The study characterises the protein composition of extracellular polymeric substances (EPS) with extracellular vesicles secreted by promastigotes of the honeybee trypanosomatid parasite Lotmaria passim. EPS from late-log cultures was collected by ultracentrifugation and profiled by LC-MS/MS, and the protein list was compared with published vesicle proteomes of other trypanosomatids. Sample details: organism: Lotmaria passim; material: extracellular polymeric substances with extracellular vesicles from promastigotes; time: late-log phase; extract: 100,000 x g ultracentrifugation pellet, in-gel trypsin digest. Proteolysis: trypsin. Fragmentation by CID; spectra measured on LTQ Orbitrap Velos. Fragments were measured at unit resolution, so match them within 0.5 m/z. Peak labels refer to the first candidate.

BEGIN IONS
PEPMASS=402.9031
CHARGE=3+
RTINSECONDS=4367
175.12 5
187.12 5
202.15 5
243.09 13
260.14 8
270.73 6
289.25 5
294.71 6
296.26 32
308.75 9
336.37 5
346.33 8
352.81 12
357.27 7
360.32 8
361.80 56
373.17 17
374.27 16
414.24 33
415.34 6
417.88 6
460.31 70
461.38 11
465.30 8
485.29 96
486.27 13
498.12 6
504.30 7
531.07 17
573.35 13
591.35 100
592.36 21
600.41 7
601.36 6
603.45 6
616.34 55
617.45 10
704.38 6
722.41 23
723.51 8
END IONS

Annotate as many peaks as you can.
y2 +LK 260.14
y3 +L 373.17
y3²⁺ 187.12
y4 +S 460.31
y5 +M 591.35
y5²⁺ 296.26
y6 +M 722.41
y6²⁺ 361.80
b4 414.24
b5 +A 485.29
b6 +M 616.34
b6²⁺ 308.75
b8²⁺ +MS 417.88
y5-H2O 573.35
y6-H2O 704.38
y6-H2O²⁺ 352.81
b9-H2O²⁺ 465.30
b5²⁺ or y2-NH3 243.09
b10²⁺ or y10-H2O²⁺ 531.07
b4+i 415.34
y4+i 461.38
b5+i 486.27
y5+i 592.36
b6+i 617.45
y6+i 723.51

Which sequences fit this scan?
KSVVAMMSLLK [0.99]

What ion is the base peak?
m/z 591.35, ion y5, the last 5 residues (MSLLK), charge 1+.

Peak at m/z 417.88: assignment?
At m/z 417.88 the ion is b8²⁺, which denotes the first 8 residues (KSVVAMMS), charge 2+.